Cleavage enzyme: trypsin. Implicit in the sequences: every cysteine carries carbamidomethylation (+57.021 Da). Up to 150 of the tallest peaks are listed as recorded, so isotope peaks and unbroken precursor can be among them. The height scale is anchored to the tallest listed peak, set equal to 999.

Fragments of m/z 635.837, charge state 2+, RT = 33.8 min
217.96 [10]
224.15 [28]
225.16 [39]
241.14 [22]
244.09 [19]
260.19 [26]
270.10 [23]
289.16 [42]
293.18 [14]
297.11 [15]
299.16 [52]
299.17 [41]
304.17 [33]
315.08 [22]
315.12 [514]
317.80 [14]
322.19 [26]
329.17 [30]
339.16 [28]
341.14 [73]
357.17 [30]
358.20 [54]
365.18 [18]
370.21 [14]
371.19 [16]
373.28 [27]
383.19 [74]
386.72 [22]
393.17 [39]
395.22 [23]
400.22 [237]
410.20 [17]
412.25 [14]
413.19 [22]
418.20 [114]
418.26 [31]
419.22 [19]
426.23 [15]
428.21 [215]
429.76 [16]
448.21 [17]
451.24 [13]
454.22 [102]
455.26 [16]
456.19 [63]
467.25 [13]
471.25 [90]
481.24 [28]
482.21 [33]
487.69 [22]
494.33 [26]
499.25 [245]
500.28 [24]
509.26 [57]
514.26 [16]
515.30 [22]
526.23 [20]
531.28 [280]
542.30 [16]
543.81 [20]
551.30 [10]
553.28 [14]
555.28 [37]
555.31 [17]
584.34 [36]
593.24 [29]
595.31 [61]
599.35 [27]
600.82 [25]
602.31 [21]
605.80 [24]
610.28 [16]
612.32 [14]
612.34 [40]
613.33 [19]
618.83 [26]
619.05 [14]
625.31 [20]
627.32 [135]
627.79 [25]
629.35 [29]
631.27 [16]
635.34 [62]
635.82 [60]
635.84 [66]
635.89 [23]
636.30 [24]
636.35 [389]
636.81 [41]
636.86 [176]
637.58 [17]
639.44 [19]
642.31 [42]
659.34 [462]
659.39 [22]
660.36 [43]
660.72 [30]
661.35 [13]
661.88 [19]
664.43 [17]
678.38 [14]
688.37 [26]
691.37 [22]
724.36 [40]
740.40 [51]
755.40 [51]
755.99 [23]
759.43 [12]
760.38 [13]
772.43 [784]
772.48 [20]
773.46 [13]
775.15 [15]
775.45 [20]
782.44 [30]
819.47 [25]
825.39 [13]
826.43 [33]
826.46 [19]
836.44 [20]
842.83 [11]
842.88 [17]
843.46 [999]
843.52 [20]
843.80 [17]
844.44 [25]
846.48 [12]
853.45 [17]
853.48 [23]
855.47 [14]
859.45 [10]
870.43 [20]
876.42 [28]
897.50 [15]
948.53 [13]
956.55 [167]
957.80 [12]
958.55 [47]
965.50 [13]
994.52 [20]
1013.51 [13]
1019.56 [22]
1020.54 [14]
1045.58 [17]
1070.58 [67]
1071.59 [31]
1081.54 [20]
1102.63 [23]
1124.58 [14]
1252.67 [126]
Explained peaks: 289.16 y2, 299.17 NIA internal, 315.12 b3, 371.19 QLE internal, 386.72 y6++, 400.22 a4, 410.20 b4-H2O, 412.25 NIAL internal, 418.20 y3, 428.21 b4, 481.24 b5-H2O, 482.21 b5-NH3, 499.25 b5, 514.26 y4-NH3, 531.28 y4, 584.34 a6, 595.31 b6-NH3, 612.34 b6, 627.32 p-NH3++, 642.31 y5-NH3, 659.34 y5, 740.40 b7, 755.40 y6-NH3, 772.43 y6, 826.43 y7-NH3, 836.44 b8-NH3, 843.46 y7, 853.48 b8, 956.55 y8, 965.50 b9-NH3, 1070.58 y9, 1071.59 y9 13C
Sequence: AENIALQLENR (prob. 0.99)
Modifications: none | Chemical formula: C53H91N17O19 | Cleavages seen: 8 of 10 | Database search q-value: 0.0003 | Precursor neutral mass: 1269.659 Da | Cleavage: one end was not made by the enzyme